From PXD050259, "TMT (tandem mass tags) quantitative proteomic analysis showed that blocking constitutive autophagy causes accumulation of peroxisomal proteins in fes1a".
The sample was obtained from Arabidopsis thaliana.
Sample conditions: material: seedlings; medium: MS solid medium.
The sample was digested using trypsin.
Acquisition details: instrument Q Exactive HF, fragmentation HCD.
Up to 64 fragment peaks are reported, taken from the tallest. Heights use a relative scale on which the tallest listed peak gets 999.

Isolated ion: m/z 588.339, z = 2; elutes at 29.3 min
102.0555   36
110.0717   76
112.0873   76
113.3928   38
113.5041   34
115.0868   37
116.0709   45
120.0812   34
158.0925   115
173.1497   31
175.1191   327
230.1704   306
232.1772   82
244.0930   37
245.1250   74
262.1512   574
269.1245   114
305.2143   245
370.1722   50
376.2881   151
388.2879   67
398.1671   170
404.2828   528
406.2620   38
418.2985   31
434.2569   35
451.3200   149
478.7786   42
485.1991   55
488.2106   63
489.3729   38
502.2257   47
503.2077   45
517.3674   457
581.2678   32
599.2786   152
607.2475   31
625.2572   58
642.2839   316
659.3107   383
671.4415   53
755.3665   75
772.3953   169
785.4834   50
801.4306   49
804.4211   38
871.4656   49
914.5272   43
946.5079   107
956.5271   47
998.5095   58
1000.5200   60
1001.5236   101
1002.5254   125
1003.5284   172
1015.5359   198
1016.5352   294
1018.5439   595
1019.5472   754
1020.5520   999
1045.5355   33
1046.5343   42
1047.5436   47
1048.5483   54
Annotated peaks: 102.0555 imm E, 112.0873 imm R-NH3, 158.0925 y1-NH3, 175.1191 y1, 245.1250 y2-NH3, 262.1512 y2, 269.1245 PGN internal, 305.2143 whole tag, 376.2881 a1, 398.1671 PGNE internal, 404.2828 b1, 485.1991 PGNES internal, 488.2106 y4-NH3, 489.3729 a2, 517.3674 b2, 642.2839 y6-NH3, 659.3107 y6, 671.4415 b4, 755.3665 y7-NH3, 772.3953 y7, 785.4834 b5, 914.5272 b6
First choice: (tmtpro)-VIPGNESR - secure, 99%
Modified residues: a TMTpro tag on the N-terminus; Molecular formula: C44[13C]7H87N13[15N]2O16; Calculated monoisotopic mass: 1174.6631 Da; Backbone bonds with an ion: 6 of 7; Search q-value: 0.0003